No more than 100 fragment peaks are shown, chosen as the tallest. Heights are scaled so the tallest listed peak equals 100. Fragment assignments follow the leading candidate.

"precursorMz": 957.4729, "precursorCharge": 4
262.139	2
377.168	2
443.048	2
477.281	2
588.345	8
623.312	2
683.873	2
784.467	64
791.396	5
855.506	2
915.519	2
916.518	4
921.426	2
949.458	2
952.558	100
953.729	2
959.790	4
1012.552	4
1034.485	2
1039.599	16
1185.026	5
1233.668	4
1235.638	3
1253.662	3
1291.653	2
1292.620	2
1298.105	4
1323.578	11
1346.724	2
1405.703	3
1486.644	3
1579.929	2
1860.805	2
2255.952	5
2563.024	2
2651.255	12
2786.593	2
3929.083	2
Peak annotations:
m/z 588.345: y6
m/z 784.467: y8
m/z 855.506: y9
m/z 952.558: y10
m/z 1039.599: y11
m/z 1233.668: y13
m/z 915.519: y18²⁺
m/z 1012.552: y20²⁺
m/z 1323.578: b12
m/z 1486.644: b13
m/z 1860.805: b16
m/z 2651.255: b23
Interpretation: SLSDVDGNRYTDYWMGHWALILGHSPAPVASALAR
How sure: highly likely, 90%
Other contenders: nothing close
Modified residues: none | Molecular formula: C172H256N48O50S | Theoretical neutral mass: 3825.8686 Da | Error: -1.6 ppm | Bonds covered: 12 of 34 | Source protein: Glutamate-1-semialdehyde 2,1-aminomutase (hemL1, A0A060HG29) | Position in protein: 55-89 | Organism: Nitrososphaera viennensis | Measured neutral mass: 3825.862 Da

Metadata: Material from Nitrososphaera viennensis EN76 was analysed. Conditions of this sample: strain: EN76; material: cells; treatment: copper limitation (TETA chelator); time: 13 days; extract: TRIzol protein extract. Proteins were subjected to digestion with trypsin. The measurements were made on Q Exactive Plus. The peak lists were processed by MaxQuant, which moves fragments of known charge to their 1+ m/z.